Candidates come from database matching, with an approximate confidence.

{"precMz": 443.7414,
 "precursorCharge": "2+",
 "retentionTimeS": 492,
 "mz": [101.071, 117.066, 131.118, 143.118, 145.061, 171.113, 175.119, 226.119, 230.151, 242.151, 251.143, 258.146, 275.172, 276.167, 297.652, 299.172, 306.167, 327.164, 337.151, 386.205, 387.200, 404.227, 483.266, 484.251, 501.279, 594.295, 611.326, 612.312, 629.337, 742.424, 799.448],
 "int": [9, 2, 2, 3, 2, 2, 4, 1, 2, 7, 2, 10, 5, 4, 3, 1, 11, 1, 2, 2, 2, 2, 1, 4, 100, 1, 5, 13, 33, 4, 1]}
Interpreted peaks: y1 +R = 175.119, y2 +T = 276.167, y3 +Q = 404.227, y4 +P = 501.279, y4++ = 251.143, y5 +Q = 629.337, y6 +I = 742.424, y7 +G = 799.448, b2 +SG = 145.061, b3 +I = 258.146, b4 +Q = 386.205, y3-NH3 = 387.200, y4-H2O = 483.266, y4-NH3 = 484.251, y5-NH3 = 612.312, y5-H2O++ = 306.167, b6-NH3 = 594.295, a2 = 117.066, a3 = 230.151, GI-CO internal = 143.118, GI internal = 171.113, QP internal = 226.119, IQ internal = 242.151, GIQ internal = 299.172, imm(Q) = 101.071
ID: SGIQPQTR [0.99]
Modifications: none; Monoisotopic mass: 885.4668 Da; Error: +1.6 ppm; Cleavages seen: 7 of 7; Species: Methanococcus maripaludis; Neutral mass: 885.468 Da

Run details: Species in the dataset: Nitratidesulfovibrio vulgaris str. Hildenborough and Methanococcus maripaludis S2. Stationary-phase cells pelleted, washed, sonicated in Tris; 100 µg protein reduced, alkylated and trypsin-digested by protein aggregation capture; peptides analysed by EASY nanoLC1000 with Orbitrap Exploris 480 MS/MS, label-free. Sample details: treatment: monoculture; material: whole cells; medium: CCMA medium, anaerobic, 37 °C; time: stationary phase. Proteins were digested with trypsin. Instrument: Orbitrap Exploris 480; fragmentation: HCD.